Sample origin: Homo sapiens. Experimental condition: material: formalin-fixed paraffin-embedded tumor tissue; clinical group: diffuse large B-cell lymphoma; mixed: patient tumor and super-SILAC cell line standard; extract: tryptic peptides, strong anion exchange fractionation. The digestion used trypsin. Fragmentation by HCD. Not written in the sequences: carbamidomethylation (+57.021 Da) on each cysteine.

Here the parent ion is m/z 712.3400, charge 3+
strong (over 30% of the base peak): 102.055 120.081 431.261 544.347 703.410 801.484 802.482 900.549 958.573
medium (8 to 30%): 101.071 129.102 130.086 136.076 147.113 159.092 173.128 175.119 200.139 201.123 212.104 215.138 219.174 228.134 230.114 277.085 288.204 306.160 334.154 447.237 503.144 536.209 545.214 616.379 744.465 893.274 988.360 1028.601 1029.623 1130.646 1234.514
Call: EDEM(ox)EENLTQVGSILGNLK - highly likely
Modified residues: oxidation on M4
Error: -5.5 ppm
Matched intensity: 37%
Species: Homo sapiens
Precursor neutral mass: 2133.998 Da
Stretches of unproven order: E1-N7, L8-T9, S13-I14, G16-L18
Fragment annotation: 101.071 -> Imm-Q, 102.055 -> a(1), 129.102 -> y(1)-H2O, 130.086 -> y(1)-NH3, 147.113 -> y(1), 431.261 -> y(4), 503.144 -> b(4)-H2O, 544.347 -> y(5), 744.465 -> y(7), 801.484 -> y(8), 893.274 -> b(7), 900.549 -> y(9), 988.360 -> b(8)-H2O, 1028.601 -> y(10)